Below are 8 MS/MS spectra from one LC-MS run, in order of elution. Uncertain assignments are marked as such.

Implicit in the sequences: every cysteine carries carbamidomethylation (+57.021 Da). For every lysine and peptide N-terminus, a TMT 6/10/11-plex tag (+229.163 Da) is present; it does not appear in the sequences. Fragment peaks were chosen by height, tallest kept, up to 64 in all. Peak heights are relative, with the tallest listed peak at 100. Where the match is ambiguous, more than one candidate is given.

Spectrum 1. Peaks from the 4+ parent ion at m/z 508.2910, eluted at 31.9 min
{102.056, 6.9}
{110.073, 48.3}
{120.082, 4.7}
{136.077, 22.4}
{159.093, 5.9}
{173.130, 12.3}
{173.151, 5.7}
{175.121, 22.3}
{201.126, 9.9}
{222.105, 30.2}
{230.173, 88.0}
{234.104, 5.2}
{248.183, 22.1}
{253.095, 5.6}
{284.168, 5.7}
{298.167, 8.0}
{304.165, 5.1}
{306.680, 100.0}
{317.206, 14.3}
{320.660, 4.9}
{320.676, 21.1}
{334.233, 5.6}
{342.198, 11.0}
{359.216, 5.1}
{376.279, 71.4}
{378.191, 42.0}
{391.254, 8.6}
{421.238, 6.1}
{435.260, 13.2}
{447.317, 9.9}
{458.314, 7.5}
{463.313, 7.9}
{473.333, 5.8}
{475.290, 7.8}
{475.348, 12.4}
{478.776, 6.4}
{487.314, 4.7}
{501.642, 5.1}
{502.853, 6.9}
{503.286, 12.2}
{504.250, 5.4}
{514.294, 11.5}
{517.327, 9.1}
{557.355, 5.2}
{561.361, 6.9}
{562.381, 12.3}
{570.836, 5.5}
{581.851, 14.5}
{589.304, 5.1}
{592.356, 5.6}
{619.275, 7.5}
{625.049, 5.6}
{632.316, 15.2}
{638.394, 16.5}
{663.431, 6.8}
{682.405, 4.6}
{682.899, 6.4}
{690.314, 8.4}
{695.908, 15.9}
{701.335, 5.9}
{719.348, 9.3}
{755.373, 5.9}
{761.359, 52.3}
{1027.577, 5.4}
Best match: SWHDIEKDNAK (0.99)
PTMs: only the fixed ones
Share of listed intensity explained: 42%
From protein: Protein transport protein Sec23A (Sec23a, Q01405)
Residues: 312-322
Precursor neutral mass: 2029.135 Da
Marked peaks: {"230.17": "cleaved tag", "376.28": "y1", "110.07": "immonium H", "378.19": "b4^2+", "320.68": "b3^2+", "638.39": "y7^2+", "695.91": "y8^2+", "581.85": "y6^2+", "317.21": "b1", "503.29": "b2", "447.32": "y2", "517.33": "y5^2+", "475.29": "a2", "561.36": "y3", "102.06": "immonium E", "755.37": "b4", "159.09": "immonium W"}

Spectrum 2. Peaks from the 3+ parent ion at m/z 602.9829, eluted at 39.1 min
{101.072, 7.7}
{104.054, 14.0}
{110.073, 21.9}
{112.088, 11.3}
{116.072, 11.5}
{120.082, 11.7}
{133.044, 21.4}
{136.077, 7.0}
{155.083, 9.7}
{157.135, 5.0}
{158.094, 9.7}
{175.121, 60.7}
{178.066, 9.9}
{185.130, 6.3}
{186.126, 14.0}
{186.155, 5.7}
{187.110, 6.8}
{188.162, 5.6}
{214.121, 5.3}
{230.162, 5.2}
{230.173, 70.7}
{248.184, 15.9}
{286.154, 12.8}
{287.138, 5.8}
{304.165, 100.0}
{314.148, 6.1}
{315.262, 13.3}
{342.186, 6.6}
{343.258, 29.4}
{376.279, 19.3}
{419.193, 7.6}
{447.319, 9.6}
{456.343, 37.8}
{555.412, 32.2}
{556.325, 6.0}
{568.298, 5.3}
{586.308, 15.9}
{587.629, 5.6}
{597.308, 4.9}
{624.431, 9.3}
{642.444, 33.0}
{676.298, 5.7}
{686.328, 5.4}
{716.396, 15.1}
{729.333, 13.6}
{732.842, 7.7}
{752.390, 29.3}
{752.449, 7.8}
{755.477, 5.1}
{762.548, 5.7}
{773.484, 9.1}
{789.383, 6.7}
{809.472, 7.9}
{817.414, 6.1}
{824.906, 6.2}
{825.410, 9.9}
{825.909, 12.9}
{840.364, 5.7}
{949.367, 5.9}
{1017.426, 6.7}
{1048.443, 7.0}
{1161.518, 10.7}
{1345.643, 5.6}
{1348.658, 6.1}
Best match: LLVSMCQGNRDER (0.99)
PTMs: only the fixed ones
Share of listed intensity explained: 63%
From protein: Annexin A7 (Anxa7, Q07076)
Residues: 297-309
Precursor neutral mass: 1805.927 Da
Marked peaks: {"304.17": "y2", "230.17": "cleaved tag", "175.12": "y1", "456.34": "b2", "642.44": "b4", "555.41": "b3", "343.26": "b1", "752.39": "b11^2+", "133.04": "immonium C(cam)", "104.05": "immonium M", "729.33": "y6-NH3", "315.26": "a1", "286.15": "y2-H2O", "112.09": "immonium R-NH3", "158.09": "y1-NH3", "624.43": "b4-H2O", "773.48": "b5", "732.84": "y12^2+", "101.07": "immonium Q", "419.19": "y3", "187.11": "int VS", "1017.43": "y8-NH3", "287.14": "y2-NH3", "676.30": "y11^2+", "755.48": "b5-H2O", "597.31": "p-NH3^3+"}

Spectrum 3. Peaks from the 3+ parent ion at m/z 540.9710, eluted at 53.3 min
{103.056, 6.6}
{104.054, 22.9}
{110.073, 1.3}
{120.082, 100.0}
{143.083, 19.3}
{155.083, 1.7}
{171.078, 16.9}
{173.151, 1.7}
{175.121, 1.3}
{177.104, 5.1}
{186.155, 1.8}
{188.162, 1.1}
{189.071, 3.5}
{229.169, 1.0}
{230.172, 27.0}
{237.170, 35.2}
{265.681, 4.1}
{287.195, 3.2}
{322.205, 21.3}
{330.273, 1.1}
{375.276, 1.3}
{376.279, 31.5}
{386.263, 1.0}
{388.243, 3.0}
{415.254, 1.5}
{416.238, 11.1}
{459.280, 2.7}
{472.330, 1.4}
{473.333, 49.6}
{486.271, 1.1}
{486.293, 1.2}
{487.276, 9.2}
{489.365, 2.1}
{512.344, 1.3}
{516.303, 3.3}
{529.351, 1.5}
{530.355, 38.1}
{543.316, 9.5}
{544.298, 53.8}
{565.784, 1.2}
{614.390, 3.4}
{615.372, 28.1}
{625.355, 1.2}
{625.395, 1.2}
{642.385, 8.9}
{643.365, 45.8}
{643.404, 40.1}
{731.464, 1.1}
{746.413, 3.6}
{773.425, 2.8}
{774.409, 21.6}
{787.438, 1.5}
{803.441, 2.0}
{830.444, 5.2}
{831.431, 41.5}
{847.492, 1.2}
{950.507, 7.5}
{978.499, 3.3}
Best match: VDTGATGSTEPK (0.60)
Precursor neutral mass: 1619.891 Da
Marked peaks: {"473.33": "y2", "237.17": "y2^2+", "376.28": "y1", "230.17": "cleaved tag", "773.43": "y5-NH3"}

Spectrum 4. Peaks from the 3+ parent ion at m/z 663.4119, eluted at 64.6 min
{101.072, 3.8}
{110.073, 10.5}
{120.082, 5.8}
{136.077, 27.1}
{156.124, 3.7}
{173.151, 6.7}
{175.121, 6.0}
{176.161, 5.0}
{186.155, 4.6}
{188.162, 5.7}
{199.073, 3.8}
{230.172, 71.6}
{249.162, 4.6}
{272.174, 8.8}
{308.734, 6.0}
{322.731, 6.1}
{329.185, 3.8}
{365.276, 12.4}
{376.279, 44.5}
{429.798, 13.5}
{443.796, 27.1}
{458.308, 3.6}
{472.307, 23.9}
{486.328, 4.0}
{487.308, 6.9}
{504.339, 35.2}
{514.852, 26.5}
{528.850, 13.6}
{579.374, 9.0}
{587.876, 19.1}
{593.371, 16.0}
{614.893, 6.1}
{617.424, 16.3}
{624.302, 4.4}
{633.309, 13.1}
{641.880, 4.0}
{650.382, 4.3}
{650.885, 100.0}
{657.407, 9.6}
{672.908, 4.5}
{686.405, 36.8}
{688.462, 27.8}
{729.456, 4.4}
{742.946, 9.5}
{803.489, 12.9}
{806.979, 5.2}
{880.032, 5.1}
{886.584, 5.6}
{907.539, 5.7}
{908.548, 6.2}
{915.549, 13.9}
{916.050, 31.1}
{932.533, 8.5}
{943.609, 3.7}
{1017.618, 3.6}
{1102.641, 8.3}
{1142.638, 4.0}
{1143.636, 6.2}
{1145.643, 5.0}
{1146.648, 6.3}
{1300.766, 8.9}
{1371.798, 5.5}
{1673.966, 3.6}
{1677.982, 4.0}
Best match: GKLEGLEDALQK (0.99)
PTMs: only the fixed ones
Share of listed intensity explained: 62%
Precursor neutral mass: 1987.214 Da
Marked peaks: {"650.89": "b8^2+", "230.17": "cleaved tag", "376.28": "y1", "686.41": "b9^2+", "504.34": "y2", "688.46": "y4", "443.80": "b4^2+", "472.31": "b5^2+", "617.42": "y3", "593.37": "b7^2+", "528.85": "b6^2+", "803.49": "y5", "657.41": "p-H2O^3+", "742.95": "b10^2+", "1300.77": "b8", "932.53": "y6", "1102.64": "y8", "487.31": "y2-NH3", "322.73": "b2^2+", "886.58": "b4", "1371.80": "b9", "806.98": "b11^2+", "486.33": "y2-H2O", "641.88": "b8-H2O^2+", "101.07": "immonium Q", "943.61": "b5"}

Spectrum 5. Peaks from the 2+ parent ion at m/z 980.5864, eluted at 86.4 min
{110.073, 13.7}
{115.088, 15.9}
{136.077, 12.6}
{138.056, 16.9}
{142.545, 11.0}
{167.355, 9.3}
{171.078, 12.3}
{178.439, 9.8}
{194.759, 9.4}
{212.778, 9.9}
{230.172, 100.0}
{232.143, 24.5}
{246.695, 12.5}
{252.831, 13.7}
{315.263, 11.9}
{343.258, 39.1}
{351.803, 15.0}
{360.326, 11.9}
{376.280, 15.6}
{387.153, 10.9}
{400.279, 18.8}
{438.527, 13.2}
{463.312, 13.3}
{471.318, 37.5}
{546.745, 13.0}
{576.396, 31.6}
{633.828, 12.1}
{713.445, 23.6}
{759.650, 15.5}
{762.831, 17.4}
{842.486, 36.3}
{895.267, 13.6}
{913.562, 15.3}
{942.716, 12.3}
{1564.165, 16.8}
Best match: LQLEEVNITDLSK (0.99)
PTMs: only the fixed ones
Share of listed intensity explained: 46%
From protein: Interleukin-1 receptor antagonist protein (Il1rn, P25085)
Residues: 104-116
Precursor neutral mass: 1959.158 Da
Marked peaks: {"230.17": "cleaved tag", "343.26": "b1", "471.32": "b2", "842.49": "b5", "576.40": "y3", "713.45": "b4", "376.28": "y1", "463.31": "y2", "315.26": "a1"}

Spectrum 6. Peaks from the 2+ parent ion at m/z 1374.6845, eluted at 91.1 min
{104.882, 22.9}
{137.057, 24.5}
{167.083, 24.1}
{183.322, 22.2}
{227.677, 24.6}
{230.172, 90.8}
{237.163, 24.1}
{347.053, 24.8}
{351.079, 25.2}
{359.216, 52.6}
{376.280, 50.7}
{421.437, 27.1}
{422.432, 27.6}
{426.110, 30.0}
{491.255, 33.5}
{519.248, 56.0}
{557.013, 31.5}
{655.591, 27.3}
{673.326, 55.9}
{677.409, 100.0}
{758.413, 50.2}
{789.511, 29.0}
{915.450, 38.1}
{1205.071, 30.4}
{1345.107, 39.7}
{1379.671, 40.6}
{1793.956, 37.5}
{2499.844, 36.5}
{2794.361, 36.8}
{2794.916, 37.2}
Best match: ECPGIEPVCVDLGDWDATEK (0.90)
PTMs: only the fixed ones
Share of listed intensity explained: 41%
From protein: Carbonyl reductase [NADPH] 2 (Cbr2, P08074)
Residues: 50-69
Precursor neutral mass: 2747.354 Da
Marked peaks: {"677.41": "y4", "230.17": "cleaved tag", "519.25": "b2", "673.33": "b4", "359.22": "b1", "376.28": "y1", "915.45": "b6", "491.26": "a2"}

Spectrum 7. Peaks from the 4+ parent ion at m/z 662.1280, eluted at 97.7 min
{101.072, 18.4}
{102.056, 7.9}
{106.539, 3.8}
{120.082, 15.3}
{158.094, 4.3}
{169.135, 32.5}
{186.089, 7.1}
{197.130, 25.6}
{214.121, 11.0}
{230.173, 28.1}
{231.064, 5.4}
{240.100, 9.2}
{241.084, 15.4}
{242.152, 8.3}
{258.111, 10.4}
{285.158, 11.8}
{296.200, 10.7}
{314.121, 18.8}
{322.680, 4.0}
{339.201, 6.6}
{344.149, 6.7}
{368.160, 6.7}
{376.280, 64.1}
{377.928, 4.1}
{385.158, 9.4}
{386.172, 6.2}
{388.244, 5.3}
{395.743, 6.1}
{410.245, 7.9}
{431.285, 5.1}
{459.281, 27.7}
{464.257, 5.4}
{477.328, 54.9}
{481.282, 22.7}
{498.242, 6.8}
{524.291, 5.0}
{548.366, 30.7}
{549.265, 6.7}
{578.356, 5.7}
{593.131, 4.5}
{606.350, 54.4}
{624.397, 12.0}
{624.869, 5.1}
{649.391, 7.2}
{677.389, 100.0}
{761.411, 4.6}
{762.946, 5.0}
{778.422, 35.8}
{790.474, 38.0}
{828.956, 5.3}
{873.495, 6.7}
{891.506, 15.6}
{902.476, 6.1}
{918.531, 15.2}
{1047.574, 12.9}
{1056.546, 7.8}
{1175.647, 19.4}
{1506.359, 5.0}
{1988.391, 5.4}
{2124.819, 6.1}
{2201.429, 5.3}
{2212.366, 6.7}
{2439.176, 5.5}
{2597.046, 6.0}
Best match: ASAFALQEQPVVNAVIDDATK (0.99)
PTMs: only the fixed ones
Share of listed intensity explained: 81%
From protein: Dihydrolipoyllysine-residue succinyltransferase component of 2-oxoglutarate dehydrogenase complex, mitochondrial (Dlst, Q9D2G2)
Residues: 288-308
Precursor neutral mass: 2644.483 Da
Marked peaks: {"677.39": "b5", "376.28": "y1", "477.33": "y2", "606.35": "b4", "790.47": "b6", "778.42": "y5", "169.14": "int PV-CO", "548.37": "y3", "230.17": "cleaved tag", "459.28": "b3", "197.13": "int PV", "481.28": "int PVVNA", "1175.65": "b9", "101.07": "immonium Q", "891.51": "y6", "120.08": "immonium F", "918.53": "b7", "1047.57": "b8", "285.16": "int VNA", "214.12": "int VN", "296.20": "int PVV", "258.11": "int QE", "240.10": "int QE-H2O", "242.15": "int LQ", "102.06": "immonium E", "410.25": "int PVVN", "649.39": "a5", "186.09": "int NA", "873.50": "y6-H2O", "344.15": "int IDD", "368.16": "int QEQ-H2O", "386.17": "int QEQ", "578.36": "a4", "231.06": "int DD", "388.24": "b2", "431.29": "a3", "158.09": "int NA-CO"}

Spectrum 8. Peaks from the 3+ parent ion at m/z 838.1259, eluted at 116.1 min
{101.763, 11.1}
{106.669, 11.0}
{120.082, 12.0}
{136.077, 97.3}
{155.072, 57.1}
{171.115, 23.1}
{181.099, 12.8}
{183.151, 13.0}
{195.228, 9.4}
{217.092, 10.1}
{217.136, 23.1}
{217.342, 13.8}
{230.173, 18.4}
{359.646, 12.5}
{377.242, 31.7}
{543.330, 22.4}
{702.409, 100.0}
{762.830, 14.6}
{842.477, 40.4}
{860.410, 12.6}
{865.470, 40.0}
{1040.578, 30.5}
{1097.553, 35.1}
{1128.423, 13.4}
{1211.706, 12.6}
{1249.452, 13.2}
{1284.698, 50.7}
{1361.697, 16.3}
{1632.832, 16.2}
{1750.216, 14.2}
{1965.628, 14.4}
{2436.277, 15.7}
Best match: FPLDYYSIPFPTPTTPLTGR (0.90)
PTMs: only the fixed ones
Share of listed intensity explained: 58%
Precursor neutral mass: 2511.356 Da
Marked peaks: {"702.41": "b4", "136.08": "immonium Y", "1284.70": "y12", "842.48": "y8", "865.47": "b5", "1097.55": "b7-H2O", "377.24": "b1", "1040.58": "y10", "543.33": "y5", "230.17": "cleaved tag", "120.08": "immonium F"}

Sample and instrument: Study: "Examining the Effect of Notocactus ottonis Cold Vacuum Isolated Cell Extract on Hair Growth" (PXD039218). Experimental condition: organism: Mus musculus; material: skin; treatment: vehicle (propylene glycol, ethanol, water); time: 1 week; fraction: 4. Enzyme: trypsin. How were the spectra acquired? On Q Exactive, using HCD.